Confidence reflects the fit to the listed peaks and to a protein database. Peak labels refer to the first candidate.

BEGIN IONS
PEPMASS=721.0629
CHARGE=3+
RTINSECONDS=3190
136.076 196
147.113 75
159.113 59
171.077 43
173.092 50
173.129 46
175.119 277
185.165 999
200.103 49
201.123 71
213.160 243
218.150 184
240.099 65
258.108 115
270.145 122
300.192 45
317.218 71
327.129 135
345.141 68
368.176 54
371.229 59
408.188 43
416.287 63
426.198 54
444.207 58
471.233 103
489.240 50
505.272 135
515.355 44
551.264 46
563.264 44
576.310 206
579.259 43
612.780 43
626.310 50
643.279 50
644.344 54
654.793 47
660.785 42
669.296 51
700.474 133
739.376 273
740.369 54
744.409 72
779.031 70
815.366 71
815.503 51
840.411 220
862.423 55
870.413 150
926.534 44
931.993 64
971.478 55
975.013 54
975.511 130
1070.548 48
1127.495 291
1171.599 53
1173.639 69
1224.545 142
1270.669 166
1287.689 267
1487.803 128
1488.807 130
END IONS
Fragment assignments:
- y1, 147.11
- y2, 218.15
- y3, 317.22
- y3(2+), 159.11
- y4, 416.29
- y5, 515.36
- y7, 700.47
- y8, 815.50
- y11, 1173.64
- y12, 1287.69
- y12(2+), 644.34
- y14, 1487.80
- y14(2+), 744.41
- y19(2+), 975.01
- b2, 213.16
- b3, 300.19
- y2-17, 201.12
- y9-17, 926.53
- y12-17, 1270.67
- a2, 185.17
- int. EQ-18, 240.10
- int. EQ, 258.11
- int. NTE-18, 327.13
- int. NTE, 345.14
- int. VNTE, 444.21
- y14 M+1, 1488.81
Possible identities: {"VISSTSVTVNTEQN[+0.9840]GKVVVAK": 0.99}
Elemental formula: C92H161N25O34
Calculated mass: 2160.1638 Da
Intensity explained: 49%
Cleavages seen: 12 of 20

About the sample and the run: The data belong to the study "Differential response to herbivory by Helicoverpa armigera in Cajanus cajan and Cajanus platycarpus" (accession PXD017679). Sample from Cajanus cajan. Proteolysis was carried out with trypsin. Note that the instrument was Q Exactive HF.